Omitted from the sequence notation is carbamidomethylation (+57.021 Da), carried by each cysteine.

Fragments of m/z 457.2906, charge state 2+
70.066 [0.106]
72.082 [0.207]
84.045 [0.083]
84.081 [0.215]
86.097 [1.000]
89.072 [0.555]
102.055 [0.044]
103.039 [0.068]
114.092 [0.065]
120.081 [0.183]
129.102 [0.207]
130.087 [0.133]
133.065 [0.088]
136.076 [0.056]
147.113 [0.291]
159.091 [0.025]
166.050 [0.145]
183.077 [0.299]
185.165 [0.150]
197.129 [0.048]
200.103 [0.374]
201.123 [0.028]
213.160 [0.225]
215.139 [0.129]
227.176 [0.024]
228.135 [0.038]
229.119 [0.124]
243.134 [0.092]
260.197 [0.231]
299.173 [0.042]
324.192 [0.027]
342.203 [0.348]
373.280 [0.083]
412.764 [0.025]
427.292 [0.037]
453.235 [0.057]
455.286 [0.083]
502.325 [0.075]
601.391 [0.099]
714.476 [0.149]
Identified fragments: immonium L/I at 86.097, b(2) at 200.103, internal-LVE at 342.203, b(2)-17 at 183.077, y(1) at 147.113, y(2) at 260.197, internal-LV at 213.160, immonium K-17 at 84.081, y(1)-18 at 129.102, immonium V at 72.082, internal-LV-28 at 185.165, y(6) at 714.476, y(1)-17 at 130.087, internal-EI-28 at 215.139, internal-VE at 229.119, y(5) at 601.391, internal-EI at 243.134, internal-LVEI at 455.286, immonium E-18 at 84.045, y(3) at 373.280, y(4) at 502.325, immonium E at 102.055, internal-VE-28 at 201.123, internal-LVE-18 at 324.192, y(7)-18^2+ at 412.764, internal-IL at 227.176
Shortlist:
  AQLVEILK, probability 99%
Formula: C42H76N10O12
Precursor error: +2.4 ppm
Share of listed intensity explained: 76%
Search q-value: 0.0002

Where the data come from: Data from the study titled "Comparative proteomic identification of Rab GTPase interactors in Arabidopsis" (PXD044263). The analysed material came from Arabidopsis thaliana. Sample conditions: strain: Col-0; material: roots; treatment: naphthyl acetic acid; dose: 5 µM; time: 3 days after treatment (17 days growth); medium: 0.3x Murashige and Skoog, 1% sucrose, liquid; extract: anti-GFP co-immunoprecipitation of crosslinked microsomes. The proteins underwent trypsin digestion. MS instrument: Q Exactive.